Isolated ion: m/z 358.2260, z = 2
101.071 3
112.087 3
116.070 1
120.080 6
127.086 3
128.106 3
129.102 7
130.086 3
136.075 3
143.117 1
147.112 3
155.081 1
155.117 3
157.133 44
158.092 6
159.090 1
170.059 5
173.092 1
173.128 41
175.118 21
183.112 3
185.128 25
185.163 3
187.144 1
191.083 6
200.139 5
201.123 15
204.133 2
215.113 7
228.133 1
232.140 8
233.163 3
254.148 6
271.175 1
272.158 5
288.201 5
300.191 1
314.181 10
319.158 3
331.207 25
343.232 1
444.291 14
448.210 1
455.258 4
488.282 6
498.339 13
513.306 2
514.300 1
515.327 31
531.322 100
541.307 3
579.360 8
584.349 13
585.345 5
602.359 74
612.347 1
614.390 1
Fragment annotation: 175.118 -> y1; 232.140 -> y2; 331.207 -> y3; 444.291 -> y4; 531.322 -> y5; 602.359 -> y6; 185.128 -> b2; 272.158 -> b3; 158.092 -> y1-NH3; 215.113 -> y2-NH3; 314.181 -> y3-NH3; 513.306 -> y5-H2O; 514.300 -> y5-NH3; 584.349 -> y6-H2O; 254.148 -> b3-H2O; 157.133 -> a2; 173.128 -> SI-CO internal; 183.112 -> SI-H2O internal; 201.123 -> SI internal; 300.191 -> SIV internal; 112.087 -> immonium R-NH3
Best candidate: IASIVGR, 99%
Elemental formula: C31H58N10O9
Calculated monoisotopic mass: 714.4388 Da
Precursor mass error: -1.9 ppm
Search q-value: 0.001
From protein: 2,3-bisphosphoglycerate-independent phosphoglycerate mutase (gpmI, Q9KV22)
Residues: 180-186
Taxon: Vibrio cholerae
Neutral mass: 714.437 Da

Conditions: The biological source of the sample is Vibrio cholerae O1 biovar El Tor str. N16961. The protease used was trypsin. Fragment spectra were generated by HCD and measured on Q Exactive Plus.